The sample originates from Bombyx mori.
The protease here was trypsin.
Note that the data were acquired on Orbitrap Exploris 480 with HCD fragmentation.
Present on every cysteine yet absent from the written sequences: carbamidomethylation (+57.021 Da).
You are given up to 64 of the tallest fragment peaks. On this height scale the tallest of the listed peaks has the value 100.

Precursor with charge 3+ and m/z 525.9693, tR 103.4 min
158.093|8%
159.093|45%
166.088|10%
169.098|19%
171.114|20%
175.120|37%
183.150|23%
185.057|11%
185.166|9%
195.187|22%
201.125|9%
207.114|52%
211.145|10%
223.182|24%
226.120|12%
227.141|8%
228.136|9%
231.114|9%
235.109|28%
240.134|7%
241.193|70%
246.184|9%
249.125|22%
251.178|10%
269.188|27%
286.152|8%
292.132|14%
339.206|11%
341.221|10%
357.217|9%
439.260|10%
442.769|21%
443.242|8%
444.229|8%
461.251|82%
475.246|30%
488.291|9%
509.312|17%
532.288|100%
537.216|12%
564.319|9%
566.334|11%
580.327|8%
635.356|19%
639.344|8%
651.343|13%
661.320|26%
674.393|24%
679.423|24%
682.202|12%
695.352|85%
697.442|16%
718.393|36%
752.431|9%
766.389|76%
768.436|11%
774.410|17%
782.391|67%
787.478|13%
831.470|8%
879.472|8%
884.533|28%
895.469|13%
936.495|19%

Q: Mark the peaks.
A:
  175.12 y1 +R
  461.25 y4 +GTQ
  532.29 y5 +A
  695.35 y6 +Y
  766.39 y7 +A
  879.47 y8 +I
  936.50 y9 +G
  171.11 b2 +IG
  357.22 b4 +SV
  158.09 y1-NH3
  286.15 y2-NH3
  443.24 y4-H2O
  240.13 b3-H2O
  339.21 b4-H2O
  509.31 b6-H2O
  679.42 b8-H2O
  228.14 int. GLG
  292.13 int. YAG
  341.22 int. LGLG

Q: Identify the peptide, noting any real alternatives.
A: IGSVLGLGIAYAGTQR
P(correct): 0.99